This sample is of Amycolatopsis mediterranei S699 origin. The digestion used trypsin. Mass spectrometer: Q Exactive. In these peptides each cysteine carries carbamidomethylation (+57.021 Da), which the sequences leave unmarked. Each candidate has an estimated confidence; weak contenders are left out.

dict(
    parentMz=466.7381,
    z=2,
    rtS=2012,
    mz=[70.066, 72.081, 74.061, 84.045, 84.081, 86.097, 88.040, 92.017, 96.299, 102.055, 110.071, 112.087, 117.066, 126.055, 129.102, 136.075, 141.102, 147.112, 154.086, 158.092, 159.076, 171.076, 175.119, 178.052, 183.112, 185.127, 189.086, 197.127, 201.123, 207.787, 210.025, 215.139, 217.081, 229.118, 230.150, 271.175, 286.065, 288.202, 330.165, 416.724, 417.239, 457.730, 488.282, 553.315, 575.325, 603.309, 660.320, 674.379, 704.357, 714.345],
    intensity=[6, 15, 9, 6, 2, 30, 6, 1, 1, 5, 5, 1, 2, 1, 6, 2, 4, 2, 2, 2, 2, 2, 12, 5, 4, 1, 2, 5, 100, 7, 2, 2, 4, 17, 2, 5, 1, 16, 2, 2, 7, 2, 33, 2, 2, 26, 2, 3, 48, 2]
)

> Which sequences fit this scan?
1. DLTDAELR | 0.99

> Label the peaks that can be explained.
  175.119 y1
  288.202 y2
  488.282 y4
  603.309 y5
  704.357 y6
  229.118 b2
  330.165 b3
  158.092 y1-NH3
  271.175 y2-NH3
  88.040 a1
  201.123 a2
  457.730 parent-H2O 2+
  189.086 internal-TD-CO
  197.127 internal-LT-H2O
  215.139 internal-LT
  217.081 internal-TD
  74.061 imm. T
  84.045 imm. E-H2O
  86.097 imm. L/I
  102.055 imm. E
  112.087 imm. R-NH3

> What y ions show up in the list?
y1, y2, y4, y5 and y6.

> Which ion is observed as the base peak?
The peak at m/z 201.123 is assigned to a2, which represents the first 2 residues (DL), charge 1+, minus CO.